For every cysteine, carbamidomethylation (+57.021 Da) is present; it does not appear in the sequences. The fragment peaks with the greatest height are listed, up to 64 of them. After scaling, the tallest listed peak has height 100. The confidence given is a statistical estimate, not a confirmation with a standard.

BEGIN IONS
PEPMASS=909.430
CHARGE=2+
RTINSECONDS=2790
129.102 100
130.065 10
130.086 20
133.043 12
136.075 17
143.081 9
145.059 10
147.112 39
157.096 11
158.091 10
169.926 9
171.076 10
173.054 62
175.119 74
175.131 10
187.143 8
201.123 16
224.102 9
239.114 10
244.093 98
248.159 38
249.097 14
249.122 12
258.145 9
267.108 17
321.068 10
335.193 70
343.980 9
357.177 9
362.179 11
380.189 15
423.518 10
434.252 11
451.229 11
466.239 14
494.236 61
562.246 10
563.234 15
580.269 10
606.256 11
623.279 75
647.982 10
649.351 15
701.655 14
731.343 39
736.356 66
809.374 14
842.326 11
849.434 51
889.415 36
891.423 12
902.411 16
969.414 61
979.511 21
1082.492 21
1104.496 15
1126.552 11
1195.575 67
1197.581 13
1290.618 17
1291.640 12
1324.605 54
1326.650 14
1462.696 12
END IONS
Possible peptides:
1) [+43.0058]-EALHELLCCTNVSTK (prob. 0.99)
Elemental formula: C74H124N22O27S2; Explained intensity: 68%; Backbone bonds with an ion: 12 of 14; Source protein: Integrator complex subunit 4 (INTS4, Q96HW7); Protein positions: 465-479; Organism: Homo sapiens; Neutral mass: 1816.845 Da
Peak identities: y1-H2O (129.102) | y1-NH3 (130.086) | imm. C(cam) (133.043) | a1 (145.059) | y1 (147.112) | b1 (173.054) | internal HE-CO (239.114) | b2 (244.093) | y2 (248.159) | internal HE-H2O (249.097) | internal HE (267.108) | internal CC (321.068) | y3 (335.193) | b3 (357.177) | internal LHE-H2O (362.179) | internal LHE (380.189) | internal ALHE (451.229) | a4 (466.239) | b4 (494.236) | b5 (623.279) | y6 (649.351) | y12++ (731.343) | b6 (736.356) | y7 (809.374) | b7 (849.434) | y8 (969.414) | y9 (1082.492) | y10 (1195.575) | y11 (1324.605)

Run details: Taxon: Homo sapiens. Sample details: material: lung tissue; clinical group: lung squamous cell carcinoma tumor; method: label-free LC-MS/MS, Q Exactive, basic reversed-phase fractionation; fraction: bRPLC fraction 11. Protease used: trypsin. Tandem mass spectra were obtained by HCD.